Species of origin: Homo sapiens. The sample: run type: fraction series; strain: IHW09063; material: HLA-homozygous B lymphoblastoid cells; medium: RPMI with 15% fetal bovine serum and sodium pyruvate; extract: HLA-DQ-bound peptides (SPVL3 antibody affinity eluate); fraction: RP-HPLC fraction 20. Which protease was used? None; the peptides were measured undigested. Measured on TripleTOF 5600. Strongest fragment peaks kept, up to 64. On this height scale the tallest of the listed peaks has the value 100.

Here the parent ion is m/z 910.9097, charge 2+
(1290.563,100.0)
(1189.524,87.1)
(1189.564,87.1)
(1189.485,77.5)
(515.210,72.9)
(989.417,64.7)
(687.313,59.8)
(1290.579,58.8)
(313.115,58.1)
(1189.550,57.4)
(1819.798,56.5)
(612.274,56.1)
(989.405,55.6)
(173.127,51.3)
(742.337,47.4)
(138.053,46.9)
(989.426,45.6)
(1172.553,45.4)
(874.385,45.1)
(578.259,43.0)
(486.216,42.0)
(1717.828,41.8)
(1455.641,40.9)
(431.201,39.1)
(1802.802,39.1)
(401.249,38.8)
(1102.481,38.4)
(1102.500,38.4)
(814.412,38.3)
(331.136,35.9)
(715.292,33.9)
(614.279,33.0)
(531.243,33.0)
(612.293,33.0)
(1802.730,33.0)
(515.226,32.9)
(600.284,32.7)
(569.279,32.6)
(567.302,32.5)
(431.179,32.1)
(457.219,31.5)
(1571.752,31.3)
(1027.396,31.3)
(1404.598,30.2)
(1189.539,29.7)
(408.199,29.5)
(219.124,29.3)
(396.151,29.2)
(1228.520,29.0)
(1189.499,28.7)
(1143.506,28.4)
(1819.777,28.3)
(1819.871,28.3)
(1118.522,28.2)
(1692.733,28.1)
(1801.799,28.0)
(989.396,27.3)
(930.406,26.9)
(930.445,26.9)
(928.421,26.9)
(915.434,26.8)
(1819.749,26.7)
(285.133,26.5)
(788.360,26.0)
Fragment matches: {"173.127": "a2+", "408.199": "internal-HVNG", "431.179": "internal-SLDD", "531.243": "b5+", "612.274": "y6+", "614.279": "b6-H2O+", "930.406": "b9-NH3+", "989.396": "y9+", "1102.481": "y10+", "1189.524": "y11+", "1290.563": "y12+", "1404.598": "y13+"}
Matches:
1. VTTDNTSLDDFHVNGGE, probability 90%
Elemental formula: C75H113N21O32
Precursor error: +10.3 ppm
Matched intensity: 21%
Cleavages seen: 6 of 16
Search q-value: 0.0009
Protein's organism: Homo sapiens
Precursor neutral mass: 1819.805 Da
Stretches of unproven order: V1-D4, D9-F11, H12-E17